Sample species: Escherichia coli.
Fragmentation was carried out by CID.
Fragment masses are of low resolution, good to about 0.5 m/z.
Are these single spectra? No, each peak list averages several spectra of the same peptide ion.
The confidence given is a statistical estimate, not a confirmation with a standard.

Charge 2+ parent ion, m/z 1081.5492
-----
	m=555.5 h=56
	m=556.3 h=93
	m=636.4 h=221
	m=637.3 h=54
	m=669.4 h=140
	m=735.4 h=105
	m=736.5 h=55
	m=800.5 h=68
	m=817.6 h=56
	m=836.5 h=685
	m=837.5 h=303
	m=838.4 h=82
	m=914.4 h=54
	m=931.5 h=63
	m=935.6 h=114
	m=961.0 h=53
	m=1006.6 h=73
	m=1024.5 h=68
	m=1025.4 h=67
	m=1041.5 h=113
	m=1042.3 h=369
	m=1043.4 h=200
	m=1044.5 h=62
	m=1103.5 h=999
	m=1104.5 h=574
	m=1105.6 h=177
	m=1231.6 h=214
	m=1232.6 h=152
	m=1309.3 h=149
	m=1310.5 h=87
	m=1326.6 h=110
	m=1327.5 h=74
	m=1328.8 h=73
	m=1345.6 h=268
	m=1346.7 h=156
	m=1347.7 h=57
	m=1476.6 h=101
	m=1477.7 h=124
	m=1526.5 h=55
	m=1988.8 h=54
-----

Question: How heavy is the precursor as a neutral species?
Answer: 2161.084 Da, from (m/z − 1.00728) × 2.

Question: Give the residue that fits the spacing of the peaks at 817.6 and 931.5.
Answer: The match is asparagine (N): gap 113.9, residue mass 114.0.

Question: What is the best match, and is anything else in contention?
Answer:
* QITDDLMNQPAVTVTNFVR, probability 99%

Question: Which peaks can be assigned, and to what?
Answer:
556.3,b_5-NH3
636.4,y_5
637.3,y_5 13C
669.4,b_6-NH3
735.4,y_6
736.5,y_6 13C
800.5,b_7-NH3
817.6,b_7
836.5,y_7
837.5,y_7 13C
914.4,b_8-NH3
931.5,b_8
935.6,y_8
961.0,y_17(2+)
1006.6,y_9
1041.5,b_9-H2O
1042.3,b_9-NH3
1043.4,b_9-NH3 13C
1103.5,y_10
1104.5,y_10 13C
1231.6,y_11
1232.6,y_11 13C
1326.6,b_12
1327.5,b_12 13C
1328.8,y_12-NH3
1345.6,y_12
1346.7,y_12 13C
1476.6,y_13
1526.5,b_14